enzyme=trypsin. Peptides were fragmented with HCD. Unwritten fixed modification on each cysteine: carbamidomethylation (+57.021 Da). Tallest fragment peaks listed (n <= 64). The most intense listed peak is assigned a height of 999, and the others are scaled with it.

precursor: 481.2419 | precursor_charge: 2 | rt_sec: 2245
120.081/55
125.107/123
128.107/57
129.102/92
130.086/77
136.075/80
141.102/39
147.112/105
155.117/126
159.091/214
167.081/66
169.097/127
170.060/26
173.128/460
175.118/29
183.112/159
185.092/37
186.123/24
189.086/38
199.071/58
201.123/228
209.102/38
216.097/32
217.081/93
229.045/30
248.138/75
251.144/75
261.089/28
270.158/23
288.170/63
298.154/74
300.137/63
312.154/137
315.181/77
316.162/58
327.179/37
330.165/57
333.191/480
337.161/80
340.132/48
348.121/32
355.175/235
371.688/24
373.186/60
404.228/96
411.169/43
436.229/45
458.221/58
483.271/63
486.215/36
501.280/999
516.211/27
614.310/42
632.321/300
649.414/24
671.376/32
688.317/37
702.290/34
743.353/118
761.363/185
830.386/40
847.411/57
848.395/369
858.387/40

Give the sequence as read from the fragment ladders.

A neutral mass of 960.469 Da follows from the precursor at m/z 481.2419 with charge 2+.

y-ion series, C-terminus onward, starting at 19.018 (water plus a proton):
y1 147.112: +128.094 = K
y2 333.191: +186.079 = W
y3 404.228: +71.037 = A
y4 501.280: +97.052 = P
y5 632.321: +131.041 = M
y6 761.363: +129.042 = perhaps E
y7 848.395: +87.032 = S
Last y -> MH+ (whole peptide): 113.08 = L/I

Take a proton (1.007) as the start and read the b series from the N-terminus:
b2 201.123: +200.116 = possibly L/I + S, or T + V
b3 330.165: +129.042 = perhaps E

So far the sequence reads LS<gap 129.042>MPAWK, with masses in place of the unread parts. Mass does not tell L from I, so L stands for either.

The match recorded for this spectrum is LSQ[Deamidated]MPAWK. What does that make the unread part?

- Q[Deamidated]: calculated 129.043, observed 129.042
Its calculated mass is 960.474 Da, and the precursor gives 960.469.

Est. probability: 0.99
Peak assignments:
m/z 129.102: y1-H2O
m/z 130.086: y1-NH3
m/z 141.102: int PA-CO
m/z 147.112: y1
m/z 159.091: imm(W)
m/z 169.097: int PA
m/z 173.128: a2
m/z 183.112: b2-H2O
m/z 189.086: int SQ[Deamidated]-CO
m/z 199.071: int SQ[Deamidated]-H2O
m/z 201.123: b2
m/z 217.081: int SQ[Deamidated]
m/z 251.144: y4^2
m/z 261.089: int Q[Deamidated]M
m/z 300.137: int MPA
m/z 312.154: b3-H2O
m/z 315.181: y2-H2O
m/z 316.162: y2-NH3
m/z 330.165: b3
m/z 333.191: y2
m/z 348.121: int SQ[Deamidated]M
m/z 355.175: int PAW
m/z 404.228: y3
m/z 483.271: y4-H2O
m/z 486.215: int MPAW
m/z 501.280: y4
m/z 632.321: y5
m/z 761.363: y6
m/z 830.386: y7-H2O
m/z 848.395: y7